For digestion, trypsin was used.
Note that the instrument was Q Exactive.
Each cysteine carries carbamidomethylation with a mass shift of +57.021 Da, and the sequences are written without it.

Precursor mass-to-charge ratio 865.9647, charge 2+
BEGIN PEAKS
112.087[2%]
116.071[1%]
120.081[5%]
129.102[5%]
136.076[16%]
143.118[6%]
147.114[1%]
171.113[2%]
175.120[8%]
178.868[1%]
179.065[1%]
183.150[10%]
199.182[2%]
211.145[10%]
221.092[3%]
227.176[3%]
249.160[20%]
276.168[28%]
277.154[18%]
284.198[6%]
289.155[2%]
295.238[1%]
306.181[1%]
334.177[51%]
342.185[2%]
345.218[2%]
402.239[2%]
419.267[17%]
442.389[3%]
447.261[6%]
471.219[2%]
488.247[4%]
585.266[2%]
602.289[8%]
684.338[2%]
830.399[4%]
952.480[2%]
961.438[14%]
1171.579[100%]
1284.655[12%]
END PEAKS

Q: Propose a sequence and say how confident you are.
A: LYGIIPIMVENPDTR
Certainty: 99%

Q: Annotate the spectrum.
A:
* 1171.58 = y10
* 334.18 = b3
* 276.17 = y2
* 249.16 = a2
* 277.15 = b2
* 419.27 = a4
* 136.08 = immonium Y
* 961.44 = y8
* 1284.66 = y11
* 183.15 = internal IP-28
* 211.15 = internal IP
* 175.12 = y1
* 602.29 = y5
* 143.12 = internal GI-28
* 284.20 = internal GII
* 447.26 = b4
* 488.25 = y4
* 830.40 = y7
* 221.09 = internal YG
* 227.18 = internal II
* 342.19 = internal PIM
* 171.11 = internal GI
* 199.18 = internal II-28
* 585.27 = y5-17
* 471.22 = y4-17
* 112.09 = immonium R-17
* 684.34 = internal PIMVEN
* 306.18 = a3

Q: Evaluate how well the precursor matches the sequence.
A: Referenced to the computed m/z of 865.9609, the error is +4.4 ppm.

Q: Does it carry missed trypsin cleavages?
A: None present.